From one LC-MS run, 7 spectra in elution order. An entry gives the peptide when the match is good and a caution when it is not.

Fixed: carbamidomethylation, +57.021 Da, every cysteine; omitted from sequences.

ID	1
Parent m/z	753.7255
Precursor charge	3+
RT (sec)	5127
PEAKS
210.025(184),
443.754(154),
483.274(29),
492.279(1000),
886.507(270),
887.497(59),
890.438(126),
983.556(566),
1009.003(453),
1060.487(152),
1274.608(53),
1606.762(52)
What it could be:
1) SEQDLKETEITPPSGEKLQK with an M+2 precursor - 0.60
Peak labels:
443.754 → y8^2+
483.274 → y9-18^2+
492.279 → y9^2+
886.507 → y8
983.556 → y9
1060.487 → b9
1274.608 → b11

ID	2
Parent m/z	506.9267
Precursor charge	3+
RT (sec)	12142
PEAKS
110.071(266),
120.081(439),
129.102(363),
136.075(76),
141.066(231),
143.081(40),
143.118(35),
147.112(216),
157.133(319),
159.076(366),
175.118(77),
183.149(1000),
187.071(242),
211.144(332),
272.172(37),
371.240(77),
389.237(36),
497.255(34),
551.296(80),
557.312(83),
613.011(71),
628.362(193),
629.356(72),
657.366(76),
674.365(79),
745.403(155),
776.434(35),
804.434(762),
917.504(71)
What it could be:
1) SMALEGMGIAWVPR with an M+1 precursor - 0.80
Peak labels:
175.118 → y1
272.172 → y2
371.240 → y3
557.312 → y4
628.362 → y5

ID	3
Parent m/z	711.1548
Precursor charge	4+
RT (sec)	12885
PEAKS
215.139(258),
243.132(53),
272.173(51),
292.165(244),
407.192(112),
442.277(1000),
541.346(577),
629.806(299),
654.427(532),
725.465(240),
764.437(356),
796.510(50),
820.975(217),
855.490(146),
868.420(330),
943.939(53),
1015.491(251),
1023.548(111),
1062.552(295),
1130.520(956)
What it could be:
1) LLANLHAERPIDALISTSEAAIVPVAR with an M+1 precursor - 0.90
Peak labels:
442.277 → y4
541.346 → y5
654.427 → y6
725.465 → y7
764.437 → b14^2+
796.510 → y8
820.975 → b15^2+
855.490 → b16-18^2+

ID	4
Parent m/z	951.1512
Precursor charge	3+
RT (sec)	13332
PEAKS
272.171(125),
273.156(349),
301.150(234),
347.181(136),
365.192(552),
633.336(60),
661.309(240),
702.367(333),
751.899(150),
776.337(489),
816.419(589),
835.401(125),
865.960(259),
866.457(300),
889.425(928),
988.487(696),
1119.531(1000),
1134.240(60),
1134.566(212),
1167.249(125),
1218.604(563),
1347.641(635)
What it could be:
1) NIHPSKVVQVGDEVEVMVLDIDEER with an M+2 precursor - 0.90
Peak labels:
347.181 → b3-18
365.192 → b3
661.309 → y5
702.367 → b13^2+
751.899 → b14^2+
776.337 → y6
816.419 → b15^2+
865.960 → b16^2+
866.457 → b16^2+ iso1
889.425 → y7
988.487 → y8
1119.531 → y9
1218.604 → y10
1347.641 → y11

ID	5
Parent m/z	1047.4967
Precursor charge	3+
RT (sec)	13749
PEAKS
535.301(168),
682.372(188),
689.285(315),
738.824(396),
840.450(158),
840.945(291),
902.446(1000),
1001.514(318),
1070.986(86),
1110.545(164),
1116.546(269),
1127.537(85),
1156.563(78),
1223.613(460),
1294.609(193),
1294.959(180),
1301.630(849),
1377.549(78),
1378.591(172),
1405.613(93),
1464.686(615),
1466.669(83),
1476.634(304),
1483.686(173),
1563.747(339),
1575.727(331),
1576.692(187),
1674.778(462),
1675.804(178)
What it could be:
1) SAMDVMLERDDNVVVYGQDVGYFGGVFR with an M+2 precursor - 0.90
Peak labels:
535.301 → y5
682.372 → y6
689.285 → b12^2+
738.824 → b13^2+
902.446 → y8
1001.514 → y9
1116.546 → y10
1301.630 → y12
1464.686 → y13
1476.634 → b13
1563.747 → y14
1575.727 → b14
1674.778 → b15

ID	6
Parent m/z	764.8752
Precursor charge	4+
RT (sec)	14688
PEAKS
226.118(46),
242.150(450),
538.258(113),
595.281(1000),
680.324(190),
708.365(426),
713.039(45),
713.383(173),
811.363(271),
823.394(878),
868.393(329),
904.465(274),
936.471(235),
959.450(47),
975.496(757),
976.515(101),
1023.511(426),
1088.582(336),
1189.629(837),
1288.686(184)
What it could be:
1) ALPSSFQGAFLHSAEFDNLSIDLGTFDR with an M+1 precursor - 0.30
2) ALPSSFQGAFLHSAEFDNLSLDLGTFDR with an M+1 precursor - 0.30
Mass alone cannot separate the I and L versions.
Peak labels, assuming the first:
538.258 → y4
595.281 → y5
708.365 → y6
823.394 → y7
936.471 → y8
1023.511 → y9

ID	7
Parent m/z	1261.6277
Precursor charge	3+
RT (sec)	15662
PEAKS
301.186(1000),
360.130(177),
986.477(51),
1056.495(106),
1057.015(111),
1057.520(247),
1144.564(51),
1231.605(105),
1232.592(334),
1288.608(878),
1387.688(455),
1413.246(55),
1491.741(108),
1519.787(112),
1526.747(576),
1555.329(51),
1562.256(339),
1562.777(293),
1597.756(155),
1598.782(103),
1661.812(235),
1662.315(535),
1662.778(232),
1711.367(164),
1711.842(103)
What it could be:
1) EHVLCLADNETDLLAQFAAVLAVGSSAVWVDGEPGK with an M+1 precursor - 0.55
Peak labels:
301.186 → y3
986.477 → y9
1056.495 → b19^2+
1057.520 → y10
1144.564 → y11
1231.605 → y12
1288.608 → y13
1387.688 → y14

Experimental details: Species: Pseudomonas putida KT2440. Sample details: strain: PaW85 (KT2440 isogenic); material: whole cells; genotype: truA deletion; medium: M9 glucose + casamino acids; time: mid-log phase. Enzyme: trypsin. For these measurements the instrument was LTQ Orbitrap XL.